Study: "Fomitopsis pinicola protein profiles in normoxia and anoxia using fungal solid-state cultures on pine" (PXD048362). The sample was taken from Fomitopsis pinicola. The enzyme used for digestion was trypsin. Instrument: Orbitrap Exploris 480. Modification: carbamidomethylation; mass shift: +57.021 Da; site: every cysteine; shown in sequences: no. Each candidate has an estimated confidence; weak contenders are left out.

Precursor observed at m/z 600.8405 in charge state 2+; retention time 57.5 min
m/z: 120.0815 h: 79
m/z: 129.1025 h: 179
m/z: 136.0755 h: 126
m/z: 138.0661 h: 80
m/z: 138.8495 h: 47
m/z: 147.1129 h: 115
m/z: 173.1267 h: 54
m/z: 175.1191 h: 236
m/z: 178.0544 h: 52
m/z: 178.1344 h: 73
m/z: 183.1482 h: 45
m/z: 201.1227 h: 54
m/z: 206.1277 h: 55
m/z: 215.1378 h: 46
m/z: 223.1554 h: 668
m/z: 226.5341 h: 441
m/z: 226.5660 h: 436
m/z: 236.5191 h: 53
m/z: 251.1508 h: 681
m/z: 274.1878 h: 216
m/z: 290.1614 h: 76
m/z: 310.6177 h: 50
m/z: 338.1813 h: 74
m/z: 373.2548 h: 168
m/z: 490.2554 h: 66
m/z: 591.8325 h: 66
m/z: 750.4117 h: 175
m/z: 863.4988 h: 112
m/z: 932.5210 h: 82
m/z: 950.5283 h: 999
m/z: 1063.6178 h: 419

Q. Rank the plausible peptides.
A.
1) HLSLFLSEVR (99%)

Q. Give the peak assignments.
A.
- 120.0815: imm F
- 173.1267: internal-LS-CO
- 175.1191: y(1)
- 201.1227: internal-LS
- 223.1554: a(2)
- 251.1508: b(2)
- 274.1878: y(2)
- 338.1813: b(3)
- 490.2554: y(4)
- 591.8325: precursor-H2O 2+
- 750.4117: y(6)
- 863.4988: y(7)
- 932.5210: y(8)-H2O
- 950.5283: y(8)
- 1063.6178: y(9)

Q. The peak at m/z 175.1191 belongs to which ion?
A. The ion y(1) accounts for m/z 175.1191: the last residue (R), charge 1+.

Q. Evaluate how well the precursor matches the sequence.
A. theoretical_mz=600.8404; error=+0.2 ppm.

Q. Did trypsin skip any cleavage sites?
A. The peptide contains none.